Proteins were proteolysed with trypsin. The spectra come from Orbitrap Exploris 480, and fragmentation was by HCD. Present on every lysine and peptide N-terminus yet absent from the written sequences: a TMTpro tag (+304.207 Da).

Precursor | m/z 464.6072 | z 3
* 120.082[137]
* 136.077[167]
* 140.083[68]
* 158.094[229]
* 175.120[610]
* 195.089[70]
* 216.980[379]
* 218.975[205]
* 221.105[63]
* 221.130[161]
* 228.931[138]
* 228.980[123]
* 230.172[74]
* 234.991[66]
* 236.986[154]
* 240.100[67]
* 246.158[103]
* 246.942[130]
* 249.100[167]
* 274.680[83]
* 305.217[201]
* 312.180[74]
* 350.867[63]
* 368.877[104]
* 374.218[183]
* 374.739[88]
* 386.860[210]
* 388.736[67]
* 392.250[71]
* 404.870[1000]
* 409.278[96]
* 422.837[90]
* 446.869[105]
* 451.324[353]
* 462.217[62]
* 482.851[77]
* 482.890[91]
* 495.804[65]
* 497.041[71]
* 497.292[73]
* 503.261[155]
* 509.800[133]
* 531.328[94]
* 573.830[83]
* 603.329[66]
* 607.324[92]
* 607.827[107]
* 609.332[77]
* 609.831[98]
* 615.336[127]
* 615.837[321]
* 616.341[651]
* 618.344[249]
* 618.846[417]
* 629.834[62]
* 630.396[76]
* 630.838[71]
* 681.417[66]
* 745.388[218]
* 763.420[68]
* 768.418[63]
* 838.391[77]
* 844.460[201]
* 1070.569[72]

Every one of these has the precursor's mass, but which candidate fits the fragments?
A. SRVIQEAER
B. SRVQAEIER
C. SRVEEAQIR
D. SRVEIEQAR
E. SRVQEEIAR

The answer is D, SRVEIEQAR.

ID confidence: confident
Labelled peaks: y1-NH3 (158.094), y1 (175.120), y2 (246.158), b2²⁺ (274.680), cleaved tag (305.217), y3 (374.218), b4²⁺ (388.736), b1 (392.250), y4 (503.261), b6²⁺ (509.800), b2-NH3 (531.328), b7²⁺ (573.830), y5 (616.341), b3-NH3 (630.396), y6 (745.388), y7 (844.460)